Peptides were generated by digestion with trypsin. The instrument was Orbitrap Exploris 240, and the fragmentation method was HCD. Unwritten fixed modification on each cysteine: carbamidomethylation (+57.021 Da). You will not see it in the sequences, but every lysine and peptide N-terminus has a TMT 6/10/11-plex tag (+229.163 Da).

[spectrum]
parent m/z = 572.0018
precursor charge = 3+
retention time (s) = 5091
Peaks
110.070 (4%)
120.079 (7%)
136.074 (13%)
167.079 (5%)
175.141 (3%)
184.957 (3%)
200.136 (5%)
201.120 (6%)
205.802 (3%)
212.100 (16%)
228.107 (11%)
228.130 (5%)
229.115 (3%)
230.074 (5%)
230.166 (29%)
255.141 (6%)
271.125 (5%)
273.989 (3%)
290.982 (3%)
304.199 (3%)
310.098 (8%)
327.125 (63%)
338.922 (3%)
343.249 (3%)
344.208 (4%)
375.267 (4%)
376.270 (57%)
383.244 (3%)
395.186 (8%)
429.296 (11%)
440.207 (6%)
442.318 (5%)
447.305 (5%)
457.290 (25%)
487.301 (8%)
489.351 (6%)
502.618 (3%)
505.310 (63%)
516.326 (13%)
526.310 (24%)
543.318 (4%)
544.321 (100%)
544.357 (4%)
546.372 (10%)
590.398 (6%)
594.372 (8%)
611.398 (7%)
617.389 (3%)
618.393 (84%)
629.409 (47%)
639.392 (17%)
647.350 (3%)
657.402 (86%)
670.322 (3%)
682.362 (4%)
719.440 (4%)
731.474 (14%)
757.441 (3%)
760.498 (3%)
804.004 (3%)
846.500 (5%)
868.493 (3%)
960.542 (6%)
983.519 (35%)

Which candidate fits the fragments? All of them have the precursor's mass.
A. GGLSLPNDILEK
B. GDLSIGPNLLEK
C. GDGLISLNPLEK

A

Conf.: high, 99%
Matched peaks: internal LS 201.120; internal PN 212.100; internal DI 229.115; internal ND 230.074; tag ion 230.166; internal PND 327.125; b2 344.208; y1 376.270; a3 429.296; internal LPND 440.207; b3 457.290; y2-H2O 487.301; y2 505.310; a4 516.326; b4-H2O 526.310; b4 544.321; y3 618.393; a5 629.409; b5-H2O 639.392; b5 657.402; y4 731.474; y5 846.500; b7 868.493; y6 960.542; b8 983.519